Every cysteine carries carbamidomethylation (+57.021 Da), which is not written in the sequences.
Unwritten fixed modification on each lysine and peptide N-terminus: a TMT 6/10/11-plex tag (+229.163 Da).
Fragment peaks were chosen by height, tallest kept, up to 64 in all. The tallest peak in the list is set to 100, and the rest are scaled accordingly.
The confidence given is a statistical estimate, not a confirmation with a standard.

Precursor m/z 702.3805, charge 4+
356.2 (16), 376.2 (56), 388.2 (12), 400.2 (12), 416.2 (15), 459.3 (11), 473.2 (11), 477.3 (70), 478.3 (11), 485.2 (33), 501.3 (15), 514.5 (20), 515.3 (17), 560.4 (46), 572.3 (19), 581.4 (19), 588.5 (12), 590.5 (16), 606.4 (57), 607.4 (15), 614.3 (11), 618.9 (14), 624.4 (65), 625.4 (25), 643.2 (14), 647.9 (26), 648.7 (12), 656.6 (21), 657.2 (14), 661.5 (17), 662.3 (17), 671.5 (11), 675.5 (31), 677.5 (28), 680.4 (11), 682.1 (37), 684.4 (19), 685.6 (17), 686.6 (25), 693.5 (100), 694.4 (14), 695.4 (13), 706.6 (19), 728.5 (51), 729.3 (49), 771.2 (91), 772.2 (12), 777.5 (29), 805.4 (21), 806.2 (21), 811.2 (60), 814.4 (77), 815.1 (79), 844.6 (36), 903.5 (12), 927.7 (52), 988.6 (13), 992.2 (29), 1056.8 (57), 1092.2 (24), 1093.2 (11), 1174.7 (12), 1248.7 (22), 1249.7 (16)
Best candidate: KPDAEVLTVESPEEEAM(+15.99)TK [very strong]
Matched intensity: 41%
Bonds covered: 12 of 18
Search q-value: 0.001
Protein match: Protein AHNAK2 (AHNAK2, Q8IVF2)
Residues: 5165-5183
Protein's organism: Homo sapiens
Order taken from the database: K1-P2, A4-T8, P12-E13
What each peak is:
mz,ion
376.2,y1
400.2,b3^2+
459.3,y2-18
477.3,y2
478.3,y2 isotope
590.5,y8^2+
606.4,b7^2+ or y3-18
624.4,y3
625.4,y3 isotope
656.6,a2
657.2,b8^2+
677.5,y4-18
684.4,b2
706.6,b9^2+
771.2,b10^2+
814.4,b11^2+
927.7,b13^2+
992.2,b14^2+
1056.8,b15^2+
1092.2,b16^2+

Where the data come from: Sample origin: Homo sapiens. Proteins were subjected to digestion with trypsin. Fragmentation by CID; spectra measured on Orbitrap Fusion. Expect fragment mass errors of up to 0.5 m/z.